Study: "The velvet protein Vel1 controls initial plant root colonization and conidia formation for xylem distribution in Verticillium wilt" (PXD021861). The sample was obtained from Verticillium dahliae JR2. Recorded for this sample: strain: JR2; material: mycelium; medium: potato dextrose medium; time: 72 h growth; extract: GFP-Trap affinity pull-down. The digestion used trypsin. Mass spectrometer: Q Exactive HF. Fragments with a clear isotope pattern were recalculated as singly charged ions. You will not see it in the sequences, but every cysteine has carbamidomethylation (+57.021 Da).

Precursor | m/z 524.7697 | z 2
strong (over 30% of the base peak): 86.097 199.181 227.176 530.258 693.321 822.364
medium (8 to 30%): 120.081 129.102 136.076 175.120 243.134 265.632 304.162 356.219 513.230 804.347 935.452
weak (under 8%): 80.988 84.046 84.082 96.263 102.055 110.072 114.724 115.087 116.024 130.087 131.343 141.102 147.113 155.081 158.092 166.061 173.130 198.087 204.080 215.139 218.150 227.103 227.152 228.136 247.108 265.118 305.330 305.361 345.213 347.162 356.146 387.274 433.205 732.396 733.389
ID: LLEYPEER - almost certain
Modified residues: none | Explained intensity: 86% | Backbone bonds with an ion: 7 of 7 | From protein: Ferrochelatase (BJF96_g8558, A0A2J8DS59) | Position in protein: 247-254 | Residues the ladder does not order: none
Identified fragments: y1 +R at 175.120, y2 +E at 304.162, y3 +E at 433.205, y4 +P at 530.258, y4²⁺ at 265.632, y5 +Y at 693.321, y5²⁺ at 347.162, y6 +E at 822.364, y7 +L at 935.452, b2 +LL at 227.176, b3 +E at 356.219, y1-NH3 at 158.092, y4-NH3 at 513.230, y6-H2O at 804.347, a2 at 199.181, int. LE-CO at 215.139, int. PE at 227.103, int. LE at 243.134, int. PEE at 356.146, Imm-E-H2O at 84.046, Imm-L/I at 86.097, Imm-E at 102.055, Imm-Y at 136.076